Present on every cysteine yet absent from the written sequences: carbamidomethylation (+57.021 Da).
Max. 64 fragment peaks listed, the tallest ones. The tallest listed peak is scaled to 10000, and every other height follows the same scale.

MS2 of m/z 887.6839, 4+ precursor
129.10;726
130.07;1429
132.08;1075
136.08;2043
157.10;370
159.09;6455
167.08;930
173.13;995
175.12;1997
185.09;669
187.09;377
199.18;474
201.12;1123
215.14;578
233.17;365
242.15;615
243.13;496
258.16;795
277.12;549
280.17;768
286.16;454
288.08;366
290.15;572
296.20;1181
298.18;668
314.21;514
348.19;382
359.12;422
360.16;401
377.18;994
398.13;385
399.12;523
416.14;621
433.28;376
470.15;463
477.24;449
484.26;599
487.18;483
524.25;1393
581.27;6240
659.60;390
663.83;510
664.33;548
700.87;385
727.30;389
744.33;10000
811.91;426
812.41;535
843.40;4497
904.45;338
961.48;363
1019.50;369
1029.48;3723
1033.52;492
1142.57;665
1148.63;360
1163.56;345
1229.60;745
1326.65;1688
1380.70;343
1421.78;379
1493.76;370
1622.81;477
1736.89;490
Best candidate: ISLFEGANFKGN(deam)TIEIQGDDAPSLWVYGFSDR
Match probability: 70%
Other possibilities: ISLFEGAN(deam)FKGNTIEIQGDDAPSLWVYGFSDR - 20%
Taxon: Homo sapiens
Ion assignments, taking the likeliest candidate:
744.33 y6
159.09 imm W
581.27 y5
843.40 y7
1029.48 y8
136.08 imm Y
175.12 y1
1326.65 y11
524.25 y4
296.20 b3-H2O
201.12 b2
173.13 a2
377.18 y3
167.08 internal-PS-H2O
258.16 internal-WV-CO
280.17 internal-PSL-H2O
1229.60 y10
185.09 internal-PS
298.18 internal-PSL
1142.57 y9
416.14 internal-QGDD
242.15 internal-IQ
484.26 internal-PSLW
215.14 internal-TI
290.15 y2
277.12 internal-FE
664.33 y11++ iso1
812.41 b15++ iso1
314.21 b3
663.83 y11++
243.13 internal-IE
1622.81 b15
286.16 internal-WV
477.24 internal-SLFE
811.91 b15++
359.12 internal-GDDA
360.16 y3-NH3
727.30 y6-NH3
348.19 internal-SLF
1493.76 b14
157.10 internal-PS-CO
288.08 internal-GDD
961.48 b9-H2O

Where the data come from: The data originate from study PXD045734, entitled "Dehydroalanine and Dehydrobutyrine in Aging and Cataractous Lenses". Species: Homo sapiens. Lens regions homogenized and split into water-soluble, urea-soluble and urea-insoluble fractions; reduced, alkylated, trypsin-digested, STAGE-tip cleaned; nanoLC C18 90-min gradient, Q Exactive Plus, data-dependent HCD MS/MS. Sample details: material: lens fiber cells; extract: urea-insoluble fraction; lens region: inner nucleus. Digestion protease: trypsin. Fragmented by HCD.